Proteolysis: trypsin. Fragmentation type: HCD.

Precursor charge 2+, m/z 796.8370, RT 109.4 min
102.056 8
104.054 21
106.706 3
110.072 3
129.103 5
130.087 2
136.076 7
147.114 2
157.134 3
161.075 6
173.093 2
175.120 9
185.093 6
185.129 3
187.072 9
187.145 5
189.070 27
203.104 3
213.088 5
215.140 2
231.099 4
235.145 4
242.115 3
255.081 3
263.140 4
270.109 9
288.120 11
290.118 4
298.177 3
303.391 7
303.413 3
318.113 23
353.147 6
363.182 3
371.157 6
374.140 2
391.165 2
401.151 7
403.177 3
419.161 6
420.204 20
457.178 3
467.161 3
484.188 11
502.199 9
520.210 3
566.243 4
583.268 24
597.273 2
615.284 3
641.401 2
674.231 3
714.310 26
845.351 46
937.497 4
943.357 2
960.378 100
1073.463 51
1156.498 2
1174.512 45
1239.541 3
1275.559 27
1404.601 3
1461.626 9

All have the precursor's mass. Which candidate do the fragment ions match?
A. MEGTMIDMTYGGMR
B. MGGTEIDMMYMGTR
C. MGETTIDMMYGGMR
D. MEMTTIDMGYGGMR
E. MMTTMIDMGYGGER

C; MGETTIDMMYGGMR. b and y ions with a match: 9 for A, 4 for B, 16 for C, 5 for D and 2 for E.

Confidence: 99%
Matched peaks: 102.056 is imm. E, 104.054 is imm. M, 136.076 is imm. Y, 161.075 is a2+, 175.120 is y1+, 185.093 is int TT-H2O, 187.072 is int GE, 187.145 is int TI-CO, 189.070 is b2+, 203.104 is int TT, 213.088 is int ET-H2O, 215.140 is int TI, 231.099 is int ET, 270.109 is int GET-H2O, 288.120 is int GET, 290.118 is a3+, 318.113 is b3+, 363.182 is y3+, 391.165 is a4+, 401.151 is b4-H2O+, 403.177 is y4-NH3+, 419.161 is b4+, 420.204 is y4+, 502.199 is b5-H2O+, 520.210 is b5+, 566.243 is y5-NH3+, 583.268 is y5+, 615.284 is b6-H2O+, 714.310 is y6+, 845.351 is y7+, 943.357 is y8-NH3+, 960.378 is y8+, 1073.463 is y9+, 1156.498 is y10-H2O+, 1174.512 is y10+, 1275.559 is y11+, 1404.601 is y12+, 1461.626 is y13+